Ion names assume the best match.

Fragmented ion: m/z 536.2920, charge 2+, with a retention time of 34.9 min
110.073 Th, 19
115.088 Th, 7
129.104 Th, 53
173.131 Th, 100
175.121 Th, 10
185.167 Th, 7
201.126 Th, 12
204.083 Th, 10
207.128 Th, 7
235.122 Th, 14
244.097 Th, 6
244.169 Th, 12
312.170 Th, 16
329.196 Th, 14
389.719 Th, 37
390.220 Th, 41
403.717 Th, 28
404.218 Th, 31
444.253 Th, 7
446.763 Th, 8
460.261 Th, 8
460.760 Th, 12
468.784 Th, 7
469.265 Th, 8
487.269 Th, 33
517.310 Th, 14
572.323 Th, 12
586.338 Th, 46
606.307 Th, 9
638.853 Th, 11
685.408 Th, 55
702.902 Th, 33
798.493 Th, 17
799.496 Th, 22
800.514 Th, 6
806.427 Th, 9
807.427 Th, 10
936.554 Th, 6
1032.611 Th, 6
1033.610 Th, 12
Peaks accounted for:
204.08  a2
244.17  y2
Assignment: C(cam)AQLQNLPK
Certainty: 0.60
Neutral mass: 1070.569 Da

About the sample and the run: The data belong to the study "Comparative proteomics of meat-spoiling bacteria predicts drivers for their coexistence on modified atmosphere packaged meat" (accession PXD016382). Recorded for this sample: material: bacterial cells; medium: meat simulation medium; time: exponential growth phase. Digested with trypsin. For these measurements the instrument was Q Exactive HF-X and fragmentation was done by HCD.